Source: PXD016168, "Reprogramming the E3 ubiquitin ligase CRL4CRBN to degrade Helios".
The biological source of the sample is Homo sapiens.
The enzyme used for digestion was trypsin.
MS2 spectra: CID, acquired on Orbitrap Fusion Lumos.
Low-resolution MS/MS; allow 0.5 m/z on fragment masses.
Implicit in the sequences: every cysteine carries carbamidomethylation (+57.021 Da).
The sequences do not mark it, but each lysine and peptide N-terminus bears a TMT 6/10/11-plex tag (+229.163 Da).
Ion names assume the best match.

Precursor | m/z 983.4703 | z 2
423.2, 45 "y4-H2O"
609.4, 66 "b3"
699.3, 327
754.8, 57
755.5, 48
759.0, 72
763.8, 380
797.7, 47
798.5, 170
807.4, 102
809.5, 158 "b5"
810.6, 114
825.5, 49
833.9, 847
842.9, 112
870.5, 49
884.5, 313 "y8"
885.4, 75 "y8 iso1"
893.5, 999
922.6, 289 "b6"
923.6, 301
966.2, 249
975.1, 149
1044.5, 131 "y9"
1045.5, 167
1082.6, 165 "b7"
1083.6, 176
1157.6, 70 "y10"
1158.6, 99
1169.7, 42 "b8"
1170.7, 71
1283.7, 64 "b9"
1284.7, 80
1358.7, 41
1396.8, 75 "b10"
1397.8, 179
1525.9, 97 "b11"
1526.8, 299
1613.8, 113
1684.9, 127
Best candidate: YSESLLCSNLESATY - 0.99
PTMs: only the fixed ones | Formula: C82[13C]4H133N18[15N]O31S | Calculated mass: 1964.9240 Da | Precursor mass error: +1.0 ppm | Matched intensity: 23% | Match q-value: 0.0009 | Species: Homo sapiens